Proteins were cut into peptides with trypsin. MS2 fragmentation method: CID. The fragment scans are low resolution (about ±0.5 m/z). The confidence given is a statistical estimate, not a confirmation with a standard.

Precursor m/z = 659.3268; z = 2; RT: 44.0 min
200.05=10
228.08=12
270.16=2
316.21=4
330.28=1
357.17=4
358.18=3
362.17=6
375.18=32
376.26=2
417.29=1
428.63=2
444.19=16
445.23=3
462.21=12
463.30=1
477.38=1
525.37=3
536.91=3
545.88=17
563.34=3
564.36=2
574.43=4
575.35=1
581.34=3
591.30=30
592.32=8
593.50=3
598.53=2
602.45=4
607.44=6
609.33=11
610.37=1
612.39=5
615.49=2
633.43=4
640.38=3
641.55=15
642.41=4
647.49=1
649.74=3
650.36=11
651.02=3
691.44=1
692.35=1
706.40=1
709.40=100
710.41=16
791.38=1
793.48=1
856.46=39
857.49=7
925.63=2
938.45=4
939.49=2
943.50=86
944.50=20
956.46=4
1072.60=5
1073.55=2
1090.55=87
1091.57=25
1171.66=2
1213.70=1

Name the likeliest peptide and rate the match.
NLFSFPSYSQK (prob. 0.99)

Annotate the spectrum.
709.40 → y6
1090.55 → y9
943.50 → y8
856.46 → y7
375.18 → b3
591.30 → b5-H2O
1091.57 → y9 M+1
944.50 → y8 M+1
545.88 → y9 2+
710.41 → y6 M+1
444.19 → b4-H2O
462.21 → b4
228.08 → b2
650.36 → prec-H2O 2+
609.33 → b5
200.05 → a2
857.49 → y7 M+1
362.17 → y3
1072.60 → y9-H2O
612.39 → y5
602.45 → y10 2+
357.17 → b3-H2O
956.46 → b8
938.45 → b8-H2O
525.37 → y4
581.34 → a5
376.26 → b3 M+1
610.37 → b5 M+1
463.30 → b4 M+1
706.40 → b6